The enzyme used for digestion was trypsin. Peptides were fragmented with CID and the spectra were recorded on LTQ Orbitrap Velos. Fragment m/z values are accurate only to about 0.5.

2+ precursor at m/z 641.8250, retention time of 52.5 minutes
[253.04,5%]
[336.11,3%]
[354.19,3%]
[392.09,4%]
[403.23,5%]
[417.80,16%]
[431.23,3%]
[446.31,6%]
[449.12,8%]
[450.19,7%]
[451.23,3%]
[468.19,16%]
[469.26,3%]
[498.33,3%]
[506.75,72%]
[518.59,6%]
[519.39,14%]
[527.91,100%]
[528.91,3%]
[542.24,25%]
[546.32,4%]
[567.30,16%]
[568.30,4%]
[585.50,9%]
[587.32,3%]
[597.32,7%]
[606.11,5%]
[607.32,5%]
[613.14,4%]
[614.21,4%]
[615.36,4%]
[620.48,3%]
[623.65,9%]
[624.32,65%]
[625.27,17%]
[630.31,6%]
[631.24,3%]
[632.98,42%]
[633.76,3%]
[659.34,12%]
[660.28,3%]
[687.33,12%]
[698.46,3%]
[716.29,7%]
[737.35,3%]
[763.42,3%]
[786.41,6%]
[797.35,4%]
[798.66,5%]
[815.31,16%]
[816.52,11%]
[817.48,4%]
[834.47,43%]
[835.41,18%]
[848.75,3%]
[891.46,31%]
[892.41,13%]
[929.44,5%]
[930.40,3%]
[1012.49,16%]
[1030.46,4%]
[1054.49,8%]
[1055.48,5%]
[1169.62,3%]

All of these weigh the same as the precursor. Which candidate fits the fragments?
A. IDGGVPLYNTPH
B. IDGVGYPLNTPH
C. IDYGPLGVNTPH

Best fit: C

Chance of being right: 99%
Peaks accounted for: y2 (253.04), y3-H2O (336.11), y3 (354.19), b3 (392.09), y8++ (417.80), b4-H2O (431.23), y9++ (446.31), b4 (449.12), y4 (468.19), y4 iso1 (469.26), y10++ (527.91), b5 (546.32), y5 (567.30), y5 iso1 (568.30), y11++ (585.50), y6 (624.32), y6 iso1 (625.27), parent-H2O++ (632.98), b6 (659.34), b6 iso1 (660.28), b7 (716.29), y7 (737.35), b8-H2O (797.35), b8 (815.31), y8 (834.47), y8 iso1 (835.41), y9 (891.46), y9 iso1 (892.41), b9 (929.44), b9 iso1 (930.40), b10-H2O (1012.49), b10 (1030.46), y10 (1054.49), y10 iso1 (1055.48), y11 (1169.62)